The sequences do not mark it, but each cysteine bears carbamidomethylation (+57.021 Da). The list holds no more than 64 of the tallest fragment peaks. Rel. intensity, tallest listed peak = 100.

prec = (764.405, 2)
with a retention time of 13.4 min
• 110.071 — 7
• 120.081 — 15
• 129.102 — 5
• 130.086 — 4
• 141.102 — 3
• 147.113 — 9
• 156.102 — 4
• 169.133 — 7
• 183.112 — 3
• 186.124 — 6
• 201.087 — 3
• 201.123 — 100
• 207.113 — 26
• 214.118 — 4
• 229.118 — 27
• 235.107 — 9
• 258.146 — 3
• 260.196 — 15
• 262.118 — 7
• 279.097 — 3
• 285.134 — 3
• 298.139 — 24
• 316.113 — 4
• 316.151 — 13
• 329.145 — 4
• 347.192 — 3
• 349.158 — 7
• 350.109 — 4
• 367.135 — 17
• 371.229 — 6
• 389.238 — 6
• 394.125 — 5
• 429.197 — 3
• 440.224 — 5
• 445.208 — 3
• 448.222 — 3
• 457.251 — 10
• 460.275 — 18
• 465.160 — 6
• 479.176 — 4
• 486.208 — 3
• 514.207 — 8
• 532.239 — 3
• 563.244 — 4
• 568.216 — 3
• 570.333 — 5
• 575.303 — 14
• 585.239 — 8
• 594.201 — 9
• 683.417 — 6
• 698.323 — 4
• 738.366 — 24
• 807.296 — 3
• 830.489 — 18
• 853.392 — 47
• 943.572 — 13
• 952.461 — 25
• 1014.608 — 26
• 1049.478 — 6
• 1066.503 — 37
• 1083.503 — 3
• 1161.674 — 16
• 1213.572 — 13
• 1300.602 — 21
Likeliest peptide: DNHFAIFIIPQGR, 0.99
PTMs: none | Chemical formula: C71H106N20O18 | Intensity explained: 23% | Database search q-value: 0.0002 | Observed mass: 1526.795 Da | Residues the ladder does not order: D1-H3, P10-R13
Annotation:
• 110.071 — 7 "imm H"
• 120.081 — 15 "imm F"
• 129.102 — 5 "unassigned"
• 130.086 — 4 "unassigned"
• 141.102 — 3 "unassigned"
• 147.113 — 9 "unassigned"
• 156.102 — 4 "unassigned"
• 169.133 — 7 "unassigned"
• 183.112 — 3 "unassigned"
• 186.124 — 6 "unassigned"
• 201.087 — 3 "unassigned"
• 201.123 — 100 "unassigned"
• 207.113 — 26 "unassigned"
• 214.118 — 4 "unassigned"
• 229.118 — 27 "unassigned"
• 235.107 — 9 "unassigned"
• 258.146 — 3 "unassigned"
• 260.196 — 15 "unassigned"
• 262.118 — 7 "unassigned"
• 279.097 — 3 "unassigned"
• 285.134 — 3 "unassigned"
• 298.139 — 24 "unassigned"
• 316.113 — 4 "unassigned"
• 316.151 — 13 "unassigned"
• 329.145 — 4 "unassigned"
• 347.192 — 3 "unassigned"
• 349.158 — 7 "unassigned"
• 350.109 — 4 "b3-17"
• 367.135 — 17 "b3"
• 371.229 — 6 "unassigned"
• 389.238 — 6 "unassigned"
• 394.125 — 5 "unassigned"
• 429.197 — 3 "unassigned"
• 440.224 — 5 "y4-17"
• 445.208 — 3 "unassigned"
• 448.222 — 3 "unassigned"
• 457.251 — 10 "y4"
• 460.275 — 18 "unassigned"
• 465.160 — 6 "unassigned"
• 479.176 — 4 "unassigned"
• 486.208 — 3 "a4"
• 514.207 — 8 "b4"
• 532.239 — 3 "unassigned"
• 563.244 — 4 "unassigned"
• 568.216 — 3 "b5-17"
• 570.333 — 5 "y5"
• 575.303 — 14 "unassigned"
• 585.239 — 8 "b5"
• 594.201 — 9 "unassigned"
• 683.417 — 6 "y6"
• 698.323 — 4 "b6"
• 738.366 — 24 "unassigned"
• 807.296 — 3 "unassigned"
• 830.489 — 18 "y7"
• 853.392 — 47 "unassigned"
• 943.572 — 13 "y8"
• 952.461 — 25 "unassigned"
• 1014.608 — 26 "y9"
• 1049.478 — 6 "unassigned"
• 1066.503 — 37 "unassigned"
• 1083.503 — 3 "unassigned"
• 1161.674 — 16 "y10"
• 1213.572 — 13 "unassigned"
• 1300.602 — 21 "unassigned"

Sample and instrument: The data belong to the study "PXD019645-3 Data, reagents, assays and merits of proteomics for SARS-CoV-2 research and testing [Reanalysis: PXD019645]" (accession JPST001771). Conditions of this sample: material: cells. Protease used: trypsin. Measured on Orbitrap Fusion Lumos.